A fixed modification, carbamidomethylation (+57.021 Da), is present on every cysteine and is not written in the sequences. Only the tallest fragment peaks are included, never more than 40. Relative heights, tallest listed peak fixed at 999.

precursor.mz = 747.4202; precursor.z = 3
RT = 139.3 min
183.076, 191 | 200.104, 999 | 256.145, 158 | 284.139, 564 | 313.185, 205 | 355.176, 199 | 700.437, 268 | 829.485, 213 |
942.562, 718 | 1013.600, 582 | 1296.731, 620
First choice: AQLFASGVGLPWALEAQQLLK (90%)
Mods: none; Chemical formula: C105H166N26O28; Calculated monoisotopic mass: 2239.2365 Da; Precursor error: +1.0 ppm; Intensity explained: 100%; Neutral mass: 2239.239 Da
Peak annotations:
200.104  b2
942.562  y8
1296.731  y11
1013.600  y9
284.139  internal-PW
700.437  y6
829.485  y7
313.185  b3
355.176  internal-PWA
183.076  b2-NH3
256.145  internal-PW-CO

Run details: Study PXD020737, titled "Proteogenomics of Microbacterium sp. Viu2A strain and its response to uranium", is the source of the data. This one is from Microbacterium sp. Conditions of this sample: strain: Viu2A. The proteins had been digested by trypsin. The spectra were recorded on Q Exactive HF.